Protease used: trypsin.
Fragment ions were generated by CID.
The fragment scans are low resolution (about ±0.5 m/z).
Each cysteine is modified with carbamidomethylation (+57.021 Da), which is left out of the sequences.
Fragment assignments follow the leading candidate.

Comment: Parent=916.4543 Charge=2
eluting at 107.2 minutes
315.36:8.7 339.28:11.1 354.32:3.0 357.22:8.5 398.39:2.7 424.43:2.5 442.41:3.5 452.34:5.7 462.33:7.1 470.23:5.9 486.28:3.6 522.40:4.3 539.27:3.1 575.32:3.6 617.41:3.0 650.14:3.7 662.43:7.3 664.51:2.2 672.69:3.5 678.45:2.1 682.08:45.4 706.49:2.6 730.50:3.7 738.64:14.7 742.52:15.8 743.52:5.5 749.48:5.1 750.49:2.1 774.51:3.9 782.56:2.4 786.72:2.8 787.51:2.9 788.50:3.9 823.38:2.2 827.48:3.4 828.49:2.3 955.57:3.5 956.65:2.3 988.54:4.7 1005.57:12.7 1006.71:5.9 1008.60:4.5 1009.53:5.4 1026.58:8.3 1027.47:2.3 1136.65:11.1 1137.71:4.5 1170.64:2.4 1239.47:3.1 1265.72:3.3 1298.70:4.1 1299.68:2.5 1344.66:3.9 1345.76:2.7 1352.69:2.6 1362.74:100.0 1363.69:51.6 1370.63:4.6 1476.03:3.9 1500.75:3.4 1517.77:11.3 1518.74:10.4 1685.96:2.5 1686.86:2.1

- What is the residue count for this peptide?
  17 residues in total.

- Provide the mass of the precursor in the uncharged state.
  (m/z − 1.00728) × 2 = 1830.894 Da.

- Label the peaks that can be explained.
  y3+	315.36
y4+	462.33
y5+	575.32
y6+	662.43
y7+	749.48
y10+	1005.57
y11+	1136.65
y12+	1265.72
y13+	1362.74
y13++	682.08
y14++	738.64
b3+	357.22
b4+	470.23
b7+	827.48
b8+	955.57
b9+	1026.58
b11+	1170.64
b13+	1370.63
b14+	1517.77
y8-H2O+	788.50
y10-NH3+	988.54
y13-H2O+	1344.66
b3-H2O+	339.28
b4-H2O+	452.34
b6-H2O+	678.45
b9-H2O+	1008.60
b9-NH3+	1009.53
b13-H2O+	1352.69
b14-NH3+	1500.75
a4+	442.41
y7+ iso1	750.49
b7+ iso1	828.49
b8+ iso1	956.65
y10+ iso1	1006.71
b9+ iso1	1027.47
y11+ iso1	1137.71
y13+ iso1	1363.69
b14+ iso1	1518.74

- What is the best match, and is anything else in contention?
  EINLPEMQAGSSIM(ox)PAK
P(correct): 90%